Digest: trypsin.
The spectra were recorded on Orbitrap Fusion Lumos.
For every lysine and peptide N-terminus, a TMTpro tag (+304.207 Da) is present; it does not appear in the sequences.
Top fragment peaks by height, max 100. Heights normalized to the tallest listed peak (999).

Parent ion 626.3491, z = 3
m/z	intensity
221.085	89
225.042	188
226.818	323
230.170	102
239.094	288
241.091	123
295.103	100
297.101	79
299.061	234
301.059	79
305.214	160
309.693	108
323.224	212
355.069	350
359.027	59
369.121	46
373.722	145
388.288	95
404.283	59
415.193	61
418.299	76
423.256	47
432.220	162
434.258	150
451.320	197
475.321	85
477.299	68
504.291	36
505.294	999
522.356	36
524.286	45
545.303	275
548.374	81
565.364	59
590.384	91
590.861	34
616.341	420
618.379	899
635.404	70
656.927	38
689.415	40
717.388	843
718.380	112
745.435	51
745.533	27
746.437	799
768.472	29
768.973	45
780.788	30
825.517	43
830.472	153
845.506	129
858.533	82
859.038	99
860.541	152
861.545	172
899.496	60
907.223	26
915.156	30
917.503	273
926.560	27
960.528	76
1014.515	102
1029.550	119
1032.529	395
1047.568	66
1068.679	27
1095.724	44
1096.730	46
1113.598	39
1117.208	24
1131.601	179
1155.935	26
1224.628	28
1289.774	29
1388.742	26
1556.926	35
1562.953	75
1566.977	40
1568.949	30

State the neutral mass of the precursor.
1876.025 Da, which is the difference m/z − 1.00728 multiplied by 3.

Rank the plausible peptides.
EALQVDSLTAIQER
Assignment confidence: high, 99%

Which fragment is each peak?
y3 432.220, y4 545.303, y5 616.341, y6 717.388, y7 830.472, y8 917.503, y9 1032.529, y10 1131.601, b1 434.258, b2 505.294, b3 618.379, b4 746.437, b5 845.506, b6 960.528, b7 1047.568, y3-NH3 415.193, y8-H2O 899.496, y9-H2O 1014.515, y10-H2O 1113.598, b7-H2O 1029.550, a2 477.299, a3 590.384, intact tag 305.214

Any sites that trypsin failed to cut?
No.

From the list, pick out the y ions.
y3, y4, y5, y6, y7, y8, y9 and y10.

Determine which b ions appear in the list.
b1, b2, b3, b4, b5, b6 and b7.

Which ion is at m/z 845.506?
The annotation at m/z 845.506 is b5, which stands for the first 5 residues (EALQV), charge 1+.